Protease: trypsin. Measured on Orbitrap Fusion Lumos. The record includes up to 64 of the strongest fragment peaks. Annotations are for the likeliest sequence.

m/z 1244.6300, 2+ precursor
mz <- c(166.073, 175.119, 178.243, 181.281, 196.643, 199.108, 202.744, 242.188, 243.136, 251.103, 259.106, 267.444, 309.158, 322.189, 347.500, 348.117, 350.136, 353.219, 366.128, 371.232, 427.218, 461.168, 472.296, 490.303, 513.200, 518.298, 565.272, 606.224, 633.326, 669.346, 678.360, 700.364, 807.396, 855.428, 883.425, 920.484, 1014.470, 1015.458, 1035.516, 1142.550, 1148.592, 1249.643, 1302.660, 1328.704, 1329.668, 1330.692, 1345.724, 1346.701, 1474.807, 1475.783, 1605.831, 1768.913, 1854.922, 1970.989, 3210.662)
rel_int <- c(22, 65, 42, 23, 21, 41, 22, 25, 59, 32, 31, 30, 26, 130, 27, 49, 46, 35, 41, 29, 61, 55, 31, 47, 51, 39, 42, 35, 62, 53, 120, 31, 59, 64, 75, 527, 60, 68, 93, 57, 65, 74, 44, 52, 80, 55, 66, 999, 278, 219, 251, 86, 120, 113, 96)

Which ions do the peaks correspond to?
1346.701 y11; 920.484 y7; 1474.807 y12; 1605.831 y13; 322.189 y2; 678.360 y5; 1970.989 y16; 1035.516 y8; 1768.913 y14; 1329.668 y11-NH3; 883.425 b7; 1249.643 y10; 175.119 y1; 1148.592 y9; 855.428 a7; 633.326 b5; 427.218 int PTLD; 1014.470 b8; 243.136 int IE; 807.396 y6; 1142.550 b9; 669.346 int PTLDLE; 1328.704 y11-H2O; 513.200 int FDSY; 490.303 a4; 350.136 int FDS; 565.272 y4; 366.128 int DSY; 199.108 int PT; 518.298 b4; 353.219 b3-H2O; 251.103 int SY; 371.232 b3; 242.188 b2

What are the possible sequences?
KIEFDSYMKPTLDLELNEFR 99%

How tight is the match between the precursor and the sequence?
The calculated m/z comes out at 1244.6251, for an error of +4.0 ppm.

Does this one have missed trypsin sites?
The peptide has 1, after K1.

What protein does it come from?
Cytochrome c oxidase subunit 2 (COII, A0A089VLA2, Cuerna striata), residues 115 to 134; the same sequence is also encoded elsewhere (other genes: 1).

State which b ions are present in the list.
b2, b3, b4, b5, b7, b8 and b9.